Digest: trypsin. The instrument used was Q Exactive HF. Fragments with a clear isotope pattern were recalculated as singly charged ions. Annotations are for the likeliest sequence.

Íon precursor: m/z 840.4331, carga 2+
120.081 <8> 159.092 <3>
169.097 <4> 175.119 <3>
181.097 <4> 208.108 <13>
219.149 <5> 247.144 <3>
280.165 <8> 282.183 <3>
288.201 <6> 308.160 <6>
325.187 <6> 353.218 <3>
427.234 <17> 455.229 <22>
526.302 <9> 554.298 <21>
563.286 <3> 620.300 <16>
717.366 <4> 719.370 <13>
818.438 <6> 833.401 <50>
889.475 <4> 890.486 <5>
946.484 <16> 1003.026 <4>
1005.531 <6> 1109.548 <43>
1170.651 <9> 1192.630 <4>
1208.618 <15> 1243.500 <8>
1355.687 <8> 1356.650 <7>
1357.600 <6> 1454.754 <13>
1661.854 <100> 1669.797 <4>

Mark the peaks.
175.119 is y1 +R, 288.201 is y2 +L, 833.401 is y7, 946.484 is y8 +I, 1109.548 is y9 +Y, 1208.618 is y10 +V, 1355.687 is y11 +F, 1454.754 is y12 +V, 325.187 is b3 +QPV, 719.370 is y12-17^2, 208.108 is b2-18, 308.160 is b3-17, 455.229 is b4-17, 554.298 is b5-17, 717.366 is b6-17, 219.149 is internal VF-28, 247.144 is internal VF, 120.081 is immonium F

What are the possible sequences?
1. QPVFVYIPMMGELR 99%